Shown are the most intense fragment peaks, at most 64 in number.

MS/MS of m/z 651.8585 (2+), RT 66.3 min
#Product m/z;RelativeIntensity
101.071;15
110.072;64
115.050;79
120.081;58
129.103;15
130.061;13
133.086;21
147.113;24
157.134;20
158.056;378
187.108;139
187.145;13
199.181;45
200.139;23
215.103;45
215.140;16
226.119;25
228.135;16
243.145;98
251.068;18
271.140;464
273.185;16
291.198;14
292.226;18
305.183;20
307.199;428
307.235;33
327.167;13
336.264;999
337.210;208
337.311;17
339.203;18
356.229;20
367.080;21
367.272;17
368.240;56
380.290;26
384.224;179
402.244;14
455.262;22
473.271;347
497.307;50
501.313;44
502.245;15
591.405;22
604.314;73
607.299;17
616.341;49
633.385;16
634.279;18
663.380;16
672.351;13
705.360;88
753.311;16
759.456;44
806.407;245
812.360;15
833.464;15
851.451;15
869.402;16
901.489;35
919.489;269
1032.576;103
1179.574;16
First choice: [+43.0058]-NIILTTMPAGTK (prob. 99%)
Modifications: carbamylation on the N-terminus; Formula: C56H99N15O18S; Theoretical neutral mass: 1301.7013 Da; Precursor mass error: +0.9 ppm; Explained intensity: 47%; Bond coverage: 9 of 11; From protein: Nuclear factor related to kappa-B-binding protein (NFRKB, Q6P4R8); Organism: Homo sapiens; Precursor neutral mass: 1301.702 Da
Identified fragments:
271.140 b2
158.056 b1
473.271 y5
919.489 y9
806.407 y8
384.224 b3
1032.576 y10
243.145 a2
705.360 y7
604.314 y6
497.307 b4
901.489 y9-18
226.119 PAG internal
147.113 y1
455.262 y5-18
305.183 y3
356.229 a3
215.140 LT internal
129.103 y1-18
187.145 LT-28 internal
327.167 PAGT internal
130.061 a1

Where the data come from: This one is from Homo sapiens. Enzymatic digestion was performed using trypsin. Spectra were acquired by HCD fragmentation.